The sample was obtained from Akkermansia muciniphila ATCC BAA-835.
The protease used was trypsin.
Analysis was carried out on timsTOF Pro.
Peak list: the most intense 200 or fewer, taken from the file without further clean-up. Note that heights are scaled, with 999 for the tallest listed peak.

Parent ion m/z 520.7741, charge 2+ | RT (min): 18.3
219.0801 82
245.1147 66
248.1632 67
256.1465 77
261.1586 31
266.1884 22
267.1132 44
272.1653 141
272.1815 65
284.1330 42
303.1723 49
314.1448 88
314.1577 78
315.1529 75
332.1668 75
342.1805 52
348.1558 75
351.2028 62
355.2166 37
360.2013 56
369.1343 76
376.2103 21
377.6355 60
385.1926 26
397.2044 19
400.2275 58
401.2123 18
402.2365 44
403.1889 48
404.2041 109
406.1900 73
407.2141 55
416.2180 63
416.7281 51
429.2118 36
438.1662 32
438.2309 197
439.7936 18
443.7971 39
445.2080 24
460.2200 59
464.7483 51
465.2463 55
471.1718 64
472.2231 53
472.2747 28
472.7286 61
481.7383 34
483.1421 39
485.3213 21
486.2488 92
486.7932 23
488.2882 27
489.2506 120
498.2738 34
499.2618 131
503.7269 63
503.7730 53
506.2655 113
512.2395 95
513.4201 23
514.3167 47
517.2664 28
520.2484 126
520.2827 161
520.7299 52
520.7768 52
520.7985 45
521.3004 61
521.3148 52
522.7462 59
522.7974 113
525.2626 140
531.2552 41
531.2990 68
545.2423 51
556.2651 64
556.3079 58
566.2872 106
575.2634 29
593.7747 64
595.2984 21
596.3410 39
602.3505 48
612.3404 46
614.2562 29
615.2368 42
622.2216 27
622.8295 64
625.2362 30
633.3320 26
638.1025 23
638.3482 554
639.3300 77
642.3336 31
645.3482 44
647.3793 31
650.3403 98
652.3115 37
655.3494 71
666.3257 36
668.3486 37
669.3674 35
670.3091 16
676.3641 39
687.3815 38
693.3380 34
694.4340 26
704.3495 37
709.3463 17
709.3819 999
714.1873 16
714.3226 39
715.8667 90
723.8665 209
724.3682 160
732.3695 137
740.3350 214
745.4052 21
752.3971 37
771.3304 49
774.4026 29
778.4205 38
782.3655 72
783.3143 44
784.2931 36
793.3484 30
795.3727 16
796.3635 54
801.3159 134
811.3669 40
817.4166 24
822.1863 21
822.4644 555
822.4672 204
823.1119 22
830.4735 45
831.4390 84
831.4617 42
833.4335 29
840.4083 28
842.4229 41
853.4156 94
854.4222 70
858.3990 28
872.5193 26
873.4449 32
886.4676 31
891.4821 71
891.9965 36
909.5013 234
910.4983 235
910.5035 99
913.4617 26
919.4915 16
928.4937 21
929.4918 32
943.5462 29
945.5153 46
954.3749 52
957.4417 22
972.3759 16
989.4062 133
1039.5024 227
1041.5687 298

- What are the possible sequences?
  MSIALSSFGK, probability 0.99

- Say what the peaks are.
  351.2028 is y3, 438.2309 is y4, 525.2626 is y5, 638.3482 is y6, 709.3819 is y7, 822.4672 is y8, 909.5013 is y9, 219.0801 is b2, 332.1668 is b3, 891.4821 is y9-H2O, 314.1577 is b3-H2O, 385.1926 is b4-H2O, 498.2738 is b5-H2O, 520.7768 is precursor++, 910.4983 is y9 isotope, 910.5035 is y9 isotope

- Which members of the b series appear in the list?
  b2 and b3.

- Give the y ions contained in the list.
  y3, y4, y5, y6, y7, y8 and y9.